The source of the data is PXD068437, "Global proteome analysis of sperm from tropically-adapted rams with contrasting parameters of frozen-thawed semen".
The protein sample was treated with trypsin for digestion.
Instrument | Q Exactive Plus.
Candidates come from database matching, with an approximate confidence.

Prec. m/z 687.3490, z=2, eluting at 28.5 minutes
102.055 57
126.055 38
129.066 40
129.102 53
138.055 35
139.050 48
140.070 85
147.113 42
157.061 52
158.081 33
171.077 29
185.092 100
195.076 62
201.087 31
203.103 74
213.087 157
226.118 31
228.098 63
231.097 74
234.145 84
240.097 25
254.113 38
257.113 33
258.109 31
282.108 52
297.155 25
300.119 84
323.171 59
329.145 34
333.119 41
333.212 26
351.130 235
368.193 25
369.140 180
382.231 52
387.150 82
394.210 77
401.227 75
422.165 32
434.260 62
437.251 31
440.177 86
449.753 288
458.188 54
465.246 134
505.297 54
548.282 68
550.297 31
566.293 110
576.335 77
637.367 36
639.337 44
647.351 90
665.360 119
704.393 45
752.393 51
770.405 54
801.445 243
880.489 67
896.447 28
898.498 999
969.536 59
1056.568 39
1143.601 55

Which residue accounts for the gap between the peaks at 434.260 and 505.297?
With a residue mass of 71.037, alanine (A) matches the gap of 71.037.

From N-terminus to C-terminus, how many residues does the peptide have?
Residue count: 14.

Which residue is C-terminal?
K, that is, lysine.

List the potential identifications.
ETSSAPPQAATVSK 99%

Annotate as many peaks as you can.
a1	102.06
y1-H2O	129.10
y1	147.11
a2	203.10
b2-H2O	213.09
int(PQ)	226.12
b2	231.10
y2	234.15
int(PQA)	297.16
b3-H2O	300.12
int(PPQ)	323.17
y3	333.21
int(PQAA)	368.19
b4-H2O	387.15
int(APPQ)	394.21
y8²⁺	401.23
y4	434.26
y9²⁺	449.75
b5-H2O	458.19
int(PPQAA)	465.25
y5	505.30
int(PPQAAT)	566.29
y6	576.34
y7	704.39
y8	801.45
y9-H2O	880.49
y9	898.50
y10	969.54
y11	1056.57
y12	1143.60

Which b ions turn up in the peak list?
b2.

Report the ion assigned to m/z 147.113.
The ion observed at m/z 147.113 is y1. It represents the last residue (K), charge 1+.

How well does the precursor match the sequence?
Referenced to the computed m/z of 687.3490, the error is 0.0 ppm.

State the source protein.
Uncharacterized protein (IQCN, A0AC11ESG5), residues 1474 to 1487; the same sequence is also encoded elsewhere (other genes: 1).